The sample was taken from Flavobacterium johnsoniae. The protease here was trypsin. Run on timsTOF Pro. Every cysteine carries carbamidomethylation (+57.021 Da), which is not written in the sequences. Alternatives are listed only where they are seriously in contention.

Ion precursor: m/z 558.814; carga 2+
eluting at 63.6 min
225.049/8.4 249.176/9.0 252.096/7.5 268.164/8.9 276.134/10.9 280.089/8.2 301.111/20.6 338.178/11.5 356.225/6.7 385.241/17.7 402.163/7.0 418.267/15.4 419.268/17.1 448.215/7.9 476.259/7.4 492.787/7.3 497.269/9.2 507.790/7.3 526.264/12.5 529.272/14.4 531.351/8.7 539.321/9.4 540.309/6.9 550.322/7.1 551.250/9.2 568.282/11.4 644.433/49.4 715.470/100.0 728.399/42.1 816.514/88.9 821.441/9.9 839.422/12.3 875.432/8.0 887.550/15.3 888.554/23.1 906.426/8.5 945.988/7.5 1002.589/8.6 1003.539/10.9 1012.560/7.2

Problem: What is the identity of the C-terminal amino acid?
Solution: That is lysine (K).

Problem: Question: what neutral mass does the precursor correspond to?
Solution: 1115.613 Da, found by subtracting 1.00728 from the m/z and multiplying the difference by 2.

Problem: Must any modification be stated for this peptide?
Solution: Modifications to report: none.

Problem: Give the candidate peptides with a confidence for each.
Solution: NDATALISAIK
Confidence: 99%

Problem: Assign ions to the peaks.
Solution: y7 715.470, y8 816.514, y6 644.433, b3 301.111, internal ALIS 385.241, y4 418.267, y9 887.550, b9-H2O 839.422, b6-H2O 568.282, y5 531.351, y10 1002.589, y10-H2O++ 492.787, b4 402.163

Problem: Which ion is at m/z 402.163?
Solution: The identity of the m/z 402.163 peak is b4: the first 4 residues (NDAT), charge 1+.